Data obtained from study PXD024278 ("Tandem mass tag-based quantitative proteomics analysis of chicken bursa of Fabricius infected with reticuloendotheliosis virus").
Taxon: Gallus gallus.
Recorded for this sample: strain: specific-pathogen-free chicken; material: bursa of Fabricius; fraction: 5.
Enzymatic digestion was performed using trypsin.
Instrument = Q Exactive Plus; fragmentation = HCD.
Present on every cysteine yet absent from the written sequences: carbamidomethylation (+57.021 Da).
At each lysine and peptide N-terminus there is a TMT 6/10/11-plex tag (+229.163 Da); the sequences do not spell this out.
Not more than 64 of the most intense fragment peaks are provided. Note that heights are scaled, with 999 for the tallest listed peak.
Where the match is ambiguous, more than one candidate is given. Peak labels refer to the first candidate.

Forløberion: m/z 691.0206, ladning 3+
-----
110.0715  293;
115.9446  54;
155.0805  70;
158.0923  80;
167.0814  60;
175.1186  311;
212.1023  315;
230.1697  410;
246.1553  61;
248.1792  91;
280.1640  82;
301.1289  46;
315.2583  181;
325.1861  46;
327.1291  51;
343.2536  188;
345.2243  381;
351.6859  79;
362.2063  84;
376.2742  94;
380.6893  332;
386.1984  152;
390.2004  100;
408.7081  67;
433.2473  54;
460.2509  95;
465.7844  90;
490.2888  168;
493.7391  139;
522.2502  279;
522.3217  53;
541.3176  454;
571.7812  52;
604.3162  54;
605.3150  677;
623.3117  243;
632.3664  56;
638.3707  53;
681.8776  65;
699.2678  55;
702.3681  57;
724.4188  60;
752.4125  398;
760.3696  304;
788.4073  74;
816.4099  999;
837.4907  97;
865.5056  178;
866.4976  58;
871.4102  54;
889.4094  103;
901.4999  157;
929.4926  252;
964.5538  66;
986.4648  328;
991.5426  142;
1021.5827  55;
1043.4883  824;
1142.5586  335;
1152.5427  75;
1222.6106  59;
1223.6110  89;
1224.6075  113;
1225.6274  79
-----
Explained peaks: imm H = 110.0715; int GP = 155.0805; y1-NH3 = 158.0923; y1 = 175.1186; int PN = 212.1023; intact tag = 230.1697; y2 = 246.1553; int HY = 301.1289; a1 = 315.2583; int PNI = 325.1861; int DPN = 327.1291; b1 = 343.2536; y3 = 345.2243; y6(2+) = 380.6893; y4 = 460.2509; b2 = 490.2888; y8(2+) = 493.7391; y9(2+) = 522.2502; b3-CH4SO = 541.3176; y10(2+) = 571.7812; b3 = 605.3150; y5 = 623.3117; b4-CH4SO = 638.3707; b4 = 702.3681; b5-CH4SO = 752.4125; y6 = 760.3696; b5 = 816.4099; y7-H2O = 871.4102; y7 = 889.4094; a6 = 901.4999; b6 = 929.4926; y8 = 986.4648; b8-CH4SO = 1021.5827; y9 = 1043.4883; y10 = 1142.5586
Candidate peptides:
* IM(+15.99)DPNIVGPEHYDVAR, very strong, 99%
Modifications: oxidation on M2
Chemical formula: C88[13C]4H144N23[15N]O28S
Monoisotopic mass: 2070.0407 Da
Precursor mass error: -0.4 ppm
Cleavages seen: 15 of 15
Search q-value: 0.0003
Measured neutral mass: 2070.040 Da
Stretches of unproven order: none